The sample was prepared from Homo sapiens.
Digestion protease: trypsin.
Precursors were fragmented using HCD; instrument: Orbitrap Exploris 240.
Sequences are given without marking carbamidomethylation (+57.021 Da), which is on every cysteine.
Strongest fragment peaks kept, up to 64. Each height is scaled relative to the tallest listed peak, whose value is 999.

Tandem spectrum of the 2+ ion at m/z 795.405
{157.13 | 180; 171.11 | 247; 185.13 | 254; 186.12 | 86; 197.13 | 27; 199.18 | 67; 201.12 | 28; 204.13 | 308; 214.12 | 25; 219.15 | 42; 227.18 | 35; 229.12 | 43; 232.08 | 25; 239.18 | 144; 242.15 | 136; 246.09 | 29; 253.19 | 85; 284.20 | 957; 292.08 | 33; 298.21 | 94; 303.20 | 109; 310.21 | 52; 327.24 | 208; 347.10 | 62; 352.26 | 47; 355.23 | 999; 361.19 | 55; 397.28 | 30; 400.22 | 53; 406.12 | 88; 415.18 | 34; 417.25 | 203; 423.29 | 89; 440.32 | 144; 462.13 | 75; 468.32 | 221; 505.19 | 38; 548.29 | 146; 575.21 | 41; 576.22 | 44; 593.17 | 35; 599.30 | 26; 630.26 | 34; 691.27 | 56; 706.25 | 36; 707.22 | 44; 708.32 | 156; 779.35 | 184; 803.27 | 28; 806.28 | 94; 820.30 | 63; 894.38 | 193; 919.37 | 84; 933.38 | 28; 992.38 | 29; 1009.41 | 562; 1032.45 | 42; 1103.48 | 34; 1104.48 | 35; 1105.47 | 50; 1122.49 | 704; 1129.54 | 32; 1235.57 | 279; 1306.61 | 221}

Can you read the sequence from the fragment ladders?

The precursor is at m/z 795.405, its charge is 2+, and its neutral mass is 1588.795 Da.

Reading from the C-terminal end, the y series starts at water plus a proton (19.018):
y2 204.13: +185.11 = a gap that fits G + K (order open)
y3 303.20: +99.07 = V
y4 417.25: +114.05 = N
y5 548.29: +131.04 = M
y6 708.32: +160.03 = C(+57.02)
y7 779.35: +71.03 = A
y8 894.38: +115.03 = D
y9 1009.41: +115.03 = D
y10 1122.49: +113.08 = L/I
y11 1235.57: +113.08 = L/I
y12 1306.61: +71.04 = A
Gap from the last y ion to MH+: 283.19 = an open gap

b series from the N-terminal end, starting value H+ (1.007):
b2 171.11: +170.10 = a gap that fits A + V, or G + L/I (order open)
b3 284.20: +113.09 = L/I
b4 355.23: +71.03 = A
b5 468.32: +113.09 = L/I

These steps get as far as [gap 170.10]LALLDDACMNV[gap 185.11], leaving the gaps open. Read L as L or I.

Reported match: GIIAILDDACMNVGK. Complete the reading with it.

170.10 Da is GI, whose residues add up to 170.106.
185.11 Da is GK, whose residues add up to 185.116.
Calculated mass 1588.795 Da; observed 1588.795 Da.

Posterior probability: 99%
Assignments: {"y(2)": 204.13, "y(3)": 303.20, "y(4)": 417.25, "y(5)": 548.29, "y(6)": 708.32, "y(7)": 779.35, "y(8)": 894.38, "y(9)": 1009.41, "y(10)": 1122.49, "y(11)": 1235.57, "y(12)": 1306.61, "b(2)": 171.11, "b(3)": 284.20, "b(4)": 355.23, "b(5)": 468.32, "y(2)-H2O": 186.12, "y(4)-NH3": 400.22, "y(9)-NH3": 992.38, "y(10)-H2O": 1104.48, "y(10)-NH3": 1105.47, "a(4)": 327.24, "a(5)": 440.32, "internal IA-CO": 157.13, "internal IA": 185.13, "internal II-CO": 199.18, "internal LD-CO": 201.12, "internal NV": 214.12, "internal II": 227.18, "internal LD": 229.12, "internal AC": 232.08, "internal MN": 246.09, "internal CM": 292.08, "internal IIA": 298.21, "internal DAC": 347.10, "internal CMN": 406.12, "internal LDDA": 415.18, "internal DDAC": 462.13, "internal CMNV": 505.19}